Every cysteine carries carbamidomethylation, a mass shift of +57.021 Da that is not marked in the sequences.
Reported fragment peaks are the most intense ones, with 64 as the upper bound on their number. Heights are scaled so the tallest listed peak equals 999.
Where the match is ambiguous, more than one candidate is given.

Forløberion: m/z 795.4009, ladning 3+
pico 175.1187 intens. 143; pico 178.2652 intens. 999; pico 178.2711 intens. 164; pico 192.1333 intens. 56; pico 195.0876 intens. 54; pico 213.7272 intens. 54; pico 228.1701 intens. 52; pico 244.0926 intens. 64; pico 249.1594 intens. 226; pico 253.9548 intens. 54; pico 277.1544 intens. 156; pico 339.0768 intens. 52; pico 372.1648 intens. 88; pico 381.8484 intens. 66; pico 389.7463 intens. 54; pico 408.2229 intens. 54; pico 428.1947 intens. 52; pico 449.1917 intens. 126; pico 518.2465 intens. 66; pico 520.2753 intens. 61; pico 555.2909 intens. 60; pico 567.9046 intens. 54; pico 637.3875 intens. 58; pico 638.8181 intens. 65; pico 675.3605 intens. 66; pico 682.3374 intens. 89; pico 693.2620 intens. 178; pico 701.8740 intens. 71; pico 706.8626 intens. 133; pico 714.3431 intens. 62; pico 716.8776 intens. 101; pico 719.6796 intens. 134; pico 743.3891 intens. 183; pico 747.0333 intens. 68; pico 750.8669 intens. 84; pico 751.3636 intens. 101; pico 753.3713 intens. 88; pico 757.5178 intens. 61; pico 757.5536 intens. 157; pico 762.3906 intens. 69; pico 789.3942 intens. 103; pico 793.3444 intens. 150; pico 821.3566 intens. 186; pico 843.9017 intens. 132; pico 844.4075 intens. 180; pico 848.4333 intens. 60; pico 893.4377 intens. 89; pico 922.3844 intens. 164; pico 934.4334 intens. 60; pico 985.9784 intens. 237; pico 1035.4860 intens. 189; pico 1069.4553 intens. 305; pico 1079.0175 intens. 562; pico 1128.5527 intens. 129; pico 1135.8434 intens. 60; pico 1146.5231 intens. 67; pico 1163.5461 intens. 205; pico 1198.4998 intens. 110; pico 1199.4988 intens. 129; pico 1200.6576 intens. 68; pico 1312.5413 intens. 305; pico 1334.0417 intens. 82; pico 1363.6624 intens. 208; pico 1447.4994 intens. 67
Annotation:
y1 175.1187
b2 228.1701
int. WGQ 372.1648
y3 449.1917
y8²⁺ 518.2465
y10²⁺ 638.8181
b11²⁺ 675.3605
y11²⁺ 682.3374
y5 693.2620
b12-H2O²⁺ 716.8776
y17³⁺ 719.6796
y12²⁺ 750.8669
y12²⁺ M+1 751.3636
parent-H2O³⁺ 789.3942
y6 821.3566
y13²⁺ 843.9017
y13²⁺ M+1 844.4075
y14²⁺ 893.4377
y7 934.4334
y16²⁺ 985.9784
y8 1035.4860
y17²⁺ 1079.0175
y18²⁺ 1128.5527
y9-NH3 1146.5231
y9 1163.5461
y11 1363.6624
Possible peptides:
  KVWGQVWHSIQTLKEDCNR	almost certain, 99%
Formula: C105H162N32O30S; Bonds covered: 15 of 18; Species: Homo sapiens

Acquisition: Source species: Homo sapiens. Conditions of this sample: material: recombinant IKKbeta with IkBalpha peptide. The protease used was trypsin. For these measurements the instrument was Orbitrap Fusion Lumos.